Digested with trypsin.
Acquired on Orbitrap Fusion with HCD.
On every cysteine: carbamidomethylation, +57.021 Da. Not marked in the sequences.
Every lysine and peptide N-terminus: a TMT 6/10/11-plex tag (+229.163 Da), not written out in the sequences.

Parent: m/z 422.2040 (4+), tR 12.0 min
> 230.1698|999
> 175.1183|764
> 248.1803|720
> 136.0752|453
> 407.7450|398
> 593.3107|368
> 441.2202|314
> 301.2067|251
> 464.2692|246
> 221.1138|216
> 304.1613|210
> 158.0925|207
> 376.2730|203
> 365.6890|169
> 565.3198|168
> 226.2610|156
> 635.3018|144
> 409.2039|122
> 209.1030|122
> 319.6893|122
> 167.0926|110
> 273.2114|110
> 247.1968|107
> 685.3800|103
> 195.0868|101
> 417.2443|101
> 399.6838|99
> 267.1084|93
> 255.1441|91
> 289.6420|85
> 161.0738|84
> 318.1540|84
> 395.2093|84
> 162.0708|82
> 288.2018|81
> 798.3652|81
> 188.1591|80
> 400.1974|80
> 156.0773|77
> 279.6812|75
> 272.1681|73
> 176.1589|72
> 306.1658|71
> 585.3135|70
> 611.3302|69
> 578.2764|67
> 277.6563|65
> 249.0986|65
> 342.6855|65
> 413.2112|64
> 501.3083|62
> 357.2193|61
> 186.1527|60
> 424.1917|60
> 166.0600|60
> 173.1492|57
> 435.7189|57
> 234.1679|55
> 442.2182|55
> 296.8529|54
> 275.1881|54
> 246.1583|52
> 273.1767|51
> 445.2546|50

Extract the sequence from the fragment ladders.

Charge 4+ and m/z 422.2040 put the neutral mass of the precursor at 1684.787 Da.

y fragments, read from the C-terminus, starting with one water and one proton (19.018):
y1 175.1183: +156.1005 = R
y2 304.1613: +129.0430 = E
y3 441.2202: +137.0589 = H
y4 578.2764: +137.0562 = H
y5 635.3018: +57.0254 = G
y6 798.3652: +163.0634 = Y
MH+ minus the last y ion: 887.43 = a gap (residues unknown)

Series: b; read from: N-terminus; start: a proton (1.007):
b1 301.2067: +300.1994 = A with the terminal +229.16
b2 464.2692: +163.0625 = Y
b3 593.3107: +129.0415 = E

Given the precursor mass, the b ion at 593.3107 and the y ion at 798.3652 break bonds that are 295.13 apart: a gap (residues unknown)

These steps get as far as AYE[gap 295.13]YGHHER, leaving the gaps open.

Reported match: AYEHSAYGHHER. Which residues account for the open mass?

The gap of 295.13 is HSA, calculated 295.128.
Whole peptide: calculated 1684.791 Da, measured 1684.787.

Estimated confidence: 99%
Marked peaks: 136.0752 [immonium Y]; 158.0925 [y1-NH3]; 167.0926 [internal GH-CO]; 175.1183 [y1]; 195.0868 [internal GH]; 221.1138 [y3 2+]; 230.1698 [tag ion]; 249.0986 [internal EH-H2O]; 267.1084 [internal EH]; 273.2114 [a1]; 289.6420 [y4 2+]; 301.2067 [b1]; 304.1613 [y2]; 318.1540 [y5 2+]; 365.6890 [b4 2+]; 399.6838 [y6 2+]; 400.1974 [b5-H2O 2+]; 409.2039 [b5 2+]; 424.1917 [y3-NH3]; 435.7189 [b6-H2O 2+]; 441.2202 [y3]; 464.2692 [b2]; 565.3198 [a3]; 578.2764 [y4]; 593.3107 [b3]; 635.3018 [y5]; 798.3652 [y6]